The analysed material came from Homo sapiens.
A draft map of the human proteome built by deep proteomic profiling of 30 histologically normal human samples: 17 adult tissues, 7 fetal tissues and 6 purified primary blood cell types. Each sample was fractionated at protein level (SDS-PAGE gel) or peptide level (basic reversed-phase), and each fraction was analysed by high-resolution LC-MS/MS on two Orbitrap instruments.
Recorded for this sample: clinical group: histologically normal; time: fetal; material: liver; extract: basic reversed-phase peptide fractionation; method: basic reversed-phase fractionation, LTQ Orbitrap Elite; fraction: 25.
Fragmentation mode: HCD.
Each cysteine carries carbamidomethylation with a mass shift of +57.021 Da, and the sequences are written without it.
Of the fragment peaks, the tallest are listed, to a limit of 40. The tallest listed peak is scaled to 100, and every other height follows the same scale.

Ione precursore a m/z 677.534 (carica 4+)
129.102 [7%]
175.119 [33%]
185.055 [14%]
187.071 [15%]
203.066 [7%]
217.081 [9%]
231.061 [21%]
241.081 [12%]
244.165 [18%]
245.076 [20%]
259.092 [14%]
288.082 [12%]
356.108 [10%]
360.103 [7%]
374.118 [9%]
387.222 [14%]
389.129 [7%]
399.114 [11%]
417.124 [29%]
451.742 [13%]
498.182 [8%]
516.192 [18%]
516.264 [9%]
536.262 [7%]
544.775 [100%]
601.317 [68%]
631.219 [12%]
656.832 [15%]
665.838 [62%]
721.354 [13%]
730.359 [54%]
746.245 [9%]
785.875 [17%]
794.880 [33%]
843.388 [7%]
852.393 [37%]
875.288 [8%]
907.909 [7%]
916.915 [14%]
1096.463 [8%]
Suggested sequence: N(deam)DGEVDDEEDEEELGEEERGQKR - 99%
Modified residues: deamidation on N1 | Neutral mass: 2706.107 Da
Assigned peaks: 544.775: y9++; 601.317: y10++; 665.838: y11++; 730.359: y12++; 852.393: y14++; 794.880: y13++; 175.119: y1; 417.124: b4; 231.061: b2; 245.076: int(DE); 516.192: b5; 785.875: y13-H2O++; 656.832: y11-H2O++; 187.071: int(GE); 916.915: y15++; 259.092: int(EE); 387.222: y6++; 721.354: y12-H2O++; 451.742: y7++; 288.082: b3; 241.081: int(EE-H2O); 631.219: b6; 399.114: b4-H2O; 356.108: int(DEE-H2O); 217.081: int(DE-CO); 746.245: b7; 516.264: y8++; 374.118: int(DEE); 875.288: b8; 1096.463: y18++; 498.182: b5-H2O; 360.103: int(DDE); 536.262: y9-NH3++; 907.909: y15-H2O++; 389.129: a4; 203.066: a2; 843.388: y14-H2O++